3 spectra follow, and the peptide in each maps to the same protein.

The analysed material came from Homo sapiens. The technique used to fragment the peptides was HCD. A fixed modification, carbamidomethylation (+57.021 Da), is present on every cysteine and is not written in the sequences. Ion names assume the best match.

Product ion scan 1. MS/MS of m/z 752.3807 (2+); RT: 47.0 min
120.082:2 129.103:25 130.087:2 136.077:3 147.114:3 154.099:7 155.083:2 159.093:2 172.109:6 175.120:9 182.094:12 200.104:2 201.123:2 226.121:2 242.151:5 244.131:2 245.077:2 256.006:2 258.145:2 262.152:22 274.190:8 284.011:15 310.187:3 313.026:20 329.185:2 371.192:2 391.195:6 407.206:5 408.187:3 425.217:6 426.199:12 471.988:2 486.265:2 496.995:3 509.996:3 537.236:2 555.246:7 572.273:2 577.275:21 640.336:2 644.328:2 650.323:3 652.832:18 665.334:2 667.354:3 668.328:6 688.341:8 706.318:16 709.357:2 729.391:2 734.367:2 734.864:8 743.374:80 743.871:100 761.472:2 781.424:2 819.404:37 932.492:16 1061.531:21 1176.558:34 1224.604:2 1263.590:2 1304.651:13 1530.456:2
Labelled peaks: parent-NH3++ = 743.87, parent-H2O++ = 743.37, y6 = 819.40, y9 = 1176.56, y2 = 262.15, y8 = 1061.53, y4 = 577.28, y10++ = 652.83, y5 = 706.32, y7 = 932.49, y10 = 1304.65, b4-NH3 = 426.20, b2-H2O = 182.09, y1 = 175.12, b5-NH3 = 555.25, a2 = 172.11, b4-H2O = 425.22, y3 = 391.20, b6-NH3 = 668.33, b3-H2O = 310.19, b2 = 200.10, immonium W = 159.09, b5 = 572.27, KD internal = 244.13, DE internal = 245.08, b10-H2O = 1224.60
ID: QAKDEILEWESR, very strong, 99%

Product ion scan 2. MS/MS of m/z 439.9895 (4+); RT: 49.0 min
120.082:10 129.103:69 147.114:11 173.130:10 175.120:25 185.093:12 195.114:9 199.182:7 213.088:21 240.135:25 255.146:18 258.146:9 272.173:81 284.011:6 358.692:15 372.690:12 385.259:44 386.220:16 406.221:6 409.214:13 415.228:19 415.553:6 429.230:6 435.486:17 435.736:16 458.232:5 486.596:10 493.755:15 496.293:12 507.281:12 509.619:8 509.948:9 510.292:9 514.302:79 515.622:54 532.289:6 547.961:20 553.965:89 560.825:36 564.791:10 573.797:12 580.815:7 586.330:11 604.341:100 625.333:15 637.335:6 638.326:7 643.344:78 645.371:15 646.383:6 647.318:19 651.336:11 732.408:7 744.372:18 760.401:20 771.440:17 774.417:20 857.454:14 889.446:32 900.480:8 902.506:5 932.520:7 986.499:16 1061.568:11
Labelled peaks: y13+++ = 553.97, y2 = 272.17, y4 = 514.30, y5 = 643.34, y12+++ = 515.62, y3 = 385.26, EK-H2O internal = 240.14, y1 = 175.12, b2 = 213.09, b6 = 744.37, y2-NH3 = 255.15, y6 = 771.44, parent-H2O++++ = 435.49, parent-NH3++++ = 435.74, b8 = 986.50, y6++ = 386.22, b8++ = 493.76, y5-H2O = 625.33, b7 = 857.45, a2 = 185.09, b6++ = 372.69, y4-H2O = 496.29, immonium F = 120.08, EK internal = 258.15, y7 = 900.48, VREF internal = 532.29, b7++ = 429.23, b11+++ = 458.23
ID: PDVREFLEKEELPR, very strong, 99%

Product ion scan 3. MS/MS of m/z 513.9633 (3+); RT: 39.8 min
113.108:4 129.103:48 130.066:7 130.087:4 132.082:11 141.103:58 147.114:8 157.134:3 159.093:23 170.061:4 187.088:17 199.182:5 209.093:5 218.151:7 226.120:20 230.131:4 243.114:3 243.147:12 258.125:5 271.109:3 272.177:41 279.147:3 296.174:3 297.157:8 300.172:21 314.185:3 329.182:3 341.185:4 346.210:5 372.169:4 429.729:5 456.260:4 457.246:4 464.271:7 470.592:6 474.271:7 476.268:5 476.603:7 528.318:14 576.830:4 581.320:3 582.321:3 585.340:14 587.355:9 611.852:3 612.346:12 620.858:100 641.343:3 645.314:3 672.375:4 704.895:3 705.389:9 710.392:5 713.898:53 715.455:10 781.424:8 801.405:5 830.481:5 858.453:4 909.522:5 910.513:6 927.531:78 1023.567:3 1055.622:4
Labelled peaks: y11++ = 620.86, y8 = 927.53, y12++ = 713.90, y1-H2O = 129.10, a2 = 272.18, immonium W = 159.09, b2 = 300.17, y10++ = 585.34, y9++ = 528.32, NK internal = 243.15, y11-NH3++ = 612.35, y6 = 715.46, y5 = 587.36, y12-NH3++ = 705.39, y1 = 147.11, y8++ = 464.27, y2 = 218.15, y4 = 474.27, y12+++ M+1 = 476.60, y8-NH3 = 910.51, WA internal = 258.13, y3 = 346.21, y7 = 830.48, y12+++ = 476.27, y8-H2O = 909.52, PDKLQQ internal = 710.39, KPD internal = 341.19, y9 = 1055.62, y4-NH3 = 457.25, WA-CO internal = 230.13, y1-NH3 = 130.09, y4-H2O = 456.26, WAN internal = 372.17, y10-NH3++ = 576.83, ANK internal = 314.19, y11-H2O++ = 611.85, y12-H2O++ = 704.90, y3-NH3 = 329.18
ID: LWANKPDKLQQAK, very strong, 99%

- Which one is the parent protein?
  Sorting nexin-1 (SNX1, Q13596).

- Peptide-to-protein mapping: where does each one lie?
  PDVREFLEKEELPR (259-272), LWANKPDKLQQAK (438-450), QAKDEILEWESR (448-459).

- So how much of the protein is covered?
  Coverage = 36/522 residues = 7%.